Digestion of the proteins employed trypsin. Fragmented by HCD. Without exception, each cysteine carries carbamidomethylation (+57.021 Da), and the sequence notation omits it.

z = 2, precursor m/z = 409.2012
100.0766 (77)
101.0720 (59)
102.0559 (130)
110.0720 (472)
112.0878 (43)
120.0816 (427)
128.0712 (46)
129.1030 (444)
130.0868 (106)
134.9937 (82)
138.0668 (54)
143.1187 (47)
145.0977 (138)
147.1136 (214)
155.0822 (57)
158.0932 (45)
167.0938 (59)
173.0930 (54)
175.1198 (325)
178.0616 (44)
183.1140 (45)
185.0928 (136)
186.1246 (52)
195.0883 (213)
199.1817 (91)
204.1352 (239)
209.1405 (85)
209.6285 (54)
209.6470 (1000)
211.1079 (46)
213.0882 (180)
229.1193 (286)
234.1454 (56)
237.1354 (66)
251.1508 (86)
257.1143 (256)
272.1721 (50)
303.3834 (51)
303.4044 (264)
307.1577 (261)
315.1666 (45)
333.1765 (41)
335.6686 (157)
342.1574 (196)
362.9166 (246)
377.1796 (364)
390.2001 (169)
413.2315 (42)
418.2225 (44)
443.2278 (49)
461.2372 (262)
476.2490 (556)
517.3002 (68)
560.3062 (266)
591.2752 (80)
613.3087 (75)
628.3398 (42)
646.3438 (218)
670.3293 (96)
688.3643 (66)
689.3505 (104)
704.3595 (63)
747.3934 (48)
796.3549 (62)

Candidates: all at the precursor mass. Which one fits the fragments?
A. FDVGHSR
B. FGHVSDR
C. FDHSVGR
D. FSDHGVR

Option B: FGHVSDR. Matched b and y ions per candidate: 3 for A, 8 for B, 3 for C and 3 for D.

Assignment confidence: 90%
What each peak is: 110.0720 (immonium H), 112.0878 (immonium R-NH3), 120.0816 (immonium F), 158.0932 (y1-NH3+), 175.1198 (y1+), 307.1577 (y5++), 335.6686 (y6++), 342.1574 (b3+), 377.1796 (y3+), 476.2490 (y4+), 613.3087 (y5+), 670.3293 (y6+)